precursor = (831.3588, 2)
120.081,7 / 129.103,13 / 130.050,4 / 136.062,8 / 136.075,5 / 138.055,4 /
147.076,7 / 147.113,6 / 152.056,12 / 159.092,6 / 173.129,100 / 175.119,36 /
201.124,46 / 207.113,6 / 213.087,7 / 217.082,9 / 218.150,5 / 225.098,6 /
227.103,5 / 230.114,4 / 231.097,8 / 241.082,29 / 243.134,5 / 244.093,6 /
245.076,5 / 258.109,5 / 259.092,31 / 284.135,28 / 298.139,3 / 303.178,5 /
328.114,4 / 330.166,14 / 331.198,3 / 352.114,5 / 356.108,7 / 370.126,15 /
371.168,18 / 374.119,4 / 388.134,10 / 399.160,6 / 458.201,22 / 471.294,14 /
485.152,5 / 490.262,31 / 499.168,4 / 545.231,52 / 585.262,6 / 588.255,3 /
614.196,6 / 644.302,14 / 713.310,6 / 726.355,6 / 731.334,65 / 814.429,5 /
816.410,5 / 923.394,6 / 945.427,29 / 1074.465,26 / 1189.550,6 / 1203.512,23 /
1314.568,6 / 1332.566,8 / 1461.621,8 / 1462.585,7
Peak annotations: y1 +Q 147.08; y2 +H 284.14; y3 +S 371.17; y4 +S 458.20; y5 +S 545.23; y6 +V 644.30; y7 +S 731.33; y9 +DV 945.43; y10 +E 1074.47; y11 +E 1203.51; y12 +E 1332.57; b2 +SI 201.12; b3 +E 330.17; b5 +EE 588.26; y1-NH3 130.05; a2 173.13; internal ED-CO 217.08; internal SH 225.10; internal EE-CO 231.10; internal EE-H2O 241.08; internal IE 243.13; internal ED 245.08; internal EE 259.09; internal EED-H2O 356.11; internal EEE-H2O 370.13; internal EED 374.12; internal EEE 388.13; internal SSSH 399.16
Top candidate: SIEEEEDVSVSSSHQ 99%
Chemical formula: C66H104N18O32
Explained intensity: 68%
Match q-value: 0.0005
Protein match: Transport and Golgi organization protein 1 homolog (Mia3, Q8BI84)
Location: 395-409
Protein's organism: Mus musculus
Measured neutral mass: 1660.703 Da
Cleavage: one end was not made by the enzyme

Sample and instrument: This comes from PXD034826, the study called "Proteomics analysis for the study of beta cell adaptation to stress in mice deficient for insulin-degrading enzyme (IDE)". Species sampled: Mus musculus. Experimental condition: strain: NOD; material: pancreatic islets. Proteins were subjected to digestion with trypsin. Mass spectrometer used: timsTOF. The software merged each recognised isotope cluster into one peak at charge 1.